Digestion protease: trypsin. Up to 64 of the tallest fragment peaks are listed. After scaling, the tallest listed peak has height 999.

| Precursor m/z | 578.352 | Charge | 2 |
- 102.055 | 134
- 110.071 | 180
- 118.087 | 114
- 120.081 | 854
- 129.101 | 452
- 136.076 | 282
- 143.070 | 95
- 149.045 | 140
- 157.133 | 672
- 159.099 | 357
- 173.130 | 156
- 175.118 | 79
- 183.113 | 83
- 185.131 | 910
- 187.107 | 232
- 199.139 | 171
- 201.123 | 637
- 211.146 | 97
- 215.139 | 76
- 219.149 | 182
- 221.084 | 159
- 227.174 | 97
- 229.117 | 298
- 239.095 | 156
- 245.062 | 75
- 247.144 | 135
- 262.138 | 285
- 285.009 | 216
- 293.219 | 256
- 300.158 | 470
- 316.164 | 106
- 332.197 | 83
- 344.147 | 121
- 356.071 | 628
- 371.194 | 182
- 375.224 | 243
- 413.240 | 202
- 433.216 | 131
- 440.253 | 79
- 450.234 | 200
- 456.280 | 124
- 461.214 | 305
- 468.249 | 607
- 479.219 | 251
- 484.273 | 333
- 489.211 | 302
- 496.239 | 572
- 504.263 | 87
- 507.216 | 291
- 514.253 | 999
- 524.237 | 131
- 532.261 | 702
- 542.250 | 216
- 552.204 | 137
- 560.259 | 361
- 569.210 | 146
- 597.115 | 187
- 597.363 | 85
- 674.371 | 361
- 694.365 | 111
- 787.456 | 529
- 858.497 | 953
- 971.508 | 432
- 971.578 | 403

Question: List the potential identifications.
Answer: LAIALDALIDK 0.99

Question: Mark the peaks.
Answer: 262.14 -> y2 +DK | 375.22 -> y3 +I | 674.37 -> y6 +DAL | 787.46 -> y7 +L | 858.50 -> y8 +A | 971.58 -> y9 +I | 185.13 -> b2 +LA | 597.36 -> b6 | 129.10 -> y1-H2O | 157.13 -> a2 | 300.16 -> int ALD | 371.19 -> int ALDA | 413.24 -> int IALD

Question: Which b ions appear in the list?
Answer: b2 and b6.

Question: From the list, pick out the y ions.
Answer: y2, y3, y6, y7, y8 and y9.